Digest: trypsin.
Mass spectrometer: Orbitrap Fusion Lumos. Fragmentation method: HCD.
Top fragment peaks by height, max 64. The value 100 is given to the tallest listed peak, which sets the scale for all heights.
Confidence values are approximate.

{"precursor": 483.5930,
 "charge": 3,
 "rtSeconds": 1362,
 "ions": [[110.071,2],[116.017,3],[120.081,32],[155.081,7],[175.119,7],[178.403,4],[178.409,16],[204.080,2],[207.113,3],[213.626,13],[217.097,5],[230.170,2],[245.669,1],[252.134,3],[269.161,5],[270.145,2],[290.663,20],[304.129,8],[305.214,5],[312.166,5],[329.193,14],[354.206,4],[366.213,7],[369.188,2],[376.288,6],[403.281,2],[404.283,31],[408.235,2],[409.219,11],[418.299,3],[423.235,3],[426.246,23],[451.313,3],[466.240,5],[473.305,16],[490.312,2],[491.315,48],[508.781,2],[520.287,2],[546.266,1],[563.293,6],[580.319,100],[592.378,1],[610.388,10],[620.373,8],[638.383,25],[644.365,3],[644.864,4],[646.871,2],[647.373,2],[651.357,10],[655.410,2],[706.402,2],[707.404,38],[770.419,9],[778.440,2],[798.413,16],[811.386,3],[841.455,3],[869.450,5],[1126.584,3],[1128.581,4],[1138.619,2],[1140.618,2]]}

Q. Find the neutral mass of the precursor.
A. By the relation M = (m/z − 1.00728) × 3, M is 1447.757 Da.

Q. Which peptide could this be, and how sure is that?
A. [TMTpro]-VSFC[Carbamidomethyl]APGPPGR
Confidence: 0.99
Alternatives: -

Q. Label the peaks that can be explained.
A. 175.12 -> y1, 329.19 -> y3, 426.25 -> y4, 213.63 -> y4^2, 580.32 -> y6, 290.66 -> y6^2, 651.36 -> y7, 811.39 -> y8, 404.28 -> b1, 491.32 -> b2, 638.38 -> b3, 798.41 -> b4, 869.45 -> b5, 312.17 -> y3-NH3, 408.24 -> y4-H2O, 409.22 -> y4-NH3, 466.24 -> y5-NH3, 563.29 -> y6-NH3, 473.31 -> b2-H2O, 620.37 -> b3-H2O, 376.29 -> a1, 610.39 -> a3, 770.42 -> a4, 841.46 -> a5, 155.08 -> PG internal, 252.13 -> PGP internal, 120.08 -> imm(F), 305.21 -> whole tag

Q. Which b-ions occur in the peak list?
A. b1, b2, b3, b4 and b5.